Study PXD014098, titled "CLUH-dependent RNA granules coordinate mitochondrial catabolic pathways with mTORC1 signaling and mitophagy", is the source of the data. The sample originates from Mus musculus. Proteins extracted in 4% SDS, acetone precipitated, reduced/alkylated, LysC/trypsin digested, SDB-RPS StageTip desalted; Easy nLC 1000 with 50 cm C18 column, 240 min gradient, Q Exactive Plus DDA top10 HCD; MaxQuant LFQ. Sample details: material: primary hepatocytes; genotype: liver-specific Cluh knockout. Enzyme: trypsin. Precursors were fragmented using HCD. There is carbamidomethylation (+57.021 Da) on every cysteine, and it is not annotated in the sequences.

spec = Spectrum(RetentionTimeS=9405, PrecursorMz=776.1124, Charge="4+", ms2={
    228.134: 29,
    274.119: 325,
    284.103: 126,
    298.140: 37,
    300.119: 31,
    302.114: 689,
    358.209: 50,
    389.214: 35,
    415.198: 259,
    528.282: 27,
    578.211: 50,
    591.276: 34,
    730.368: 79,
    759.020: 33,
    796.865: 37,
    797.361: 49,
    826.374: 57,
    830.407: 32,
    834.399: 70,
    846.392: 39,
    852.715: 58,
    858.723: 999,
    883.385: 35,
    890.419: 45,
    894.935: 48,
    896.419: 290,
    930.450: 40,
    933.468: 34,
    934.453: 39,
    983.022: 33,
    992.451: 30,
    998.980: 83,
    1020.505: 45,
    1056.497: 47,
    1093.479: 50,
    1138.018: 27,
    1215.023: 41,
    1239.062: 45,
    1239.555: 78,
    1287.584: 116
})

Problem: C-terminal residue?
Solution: K = lysine.

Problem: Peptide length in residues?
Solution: 26 residues.

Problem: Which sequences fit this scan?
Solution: DWILPSDYDHAEAEARHLVYESDQNK (very strong, 99%)

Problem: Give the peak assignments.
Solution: [(274.119, "a2+"), (284.103, "b2-H2O+"), (300.119, "int(PSD)"), (302.114, "b2+"), (389.214, "y3+"), (415.198, "b3+"), (528.282, "b4+"), (578.211, "int(PSDYD)"), (591.276, "y5+"), (730.368, "y12++"), (759.020, "y19+++"), (797.361, "y20+++"), (826.374, "y21+++"), (830.407, "y14++"), (858.723, "y22+++"), (883.385, "y7+"), (894.935, "y15++"), (896.419, "y23+++"), (930.450, "y16++"), (998.980, "y17++"), (1056.497, "y18++"), (1138.018, "y19++"), (1239.062, "y21++"), (1239.555, "y21++ M+1"), (1287.584, "y22++")]

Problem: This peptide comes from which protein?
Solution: Calumenin (Calu, O35887), residues 256 to 281.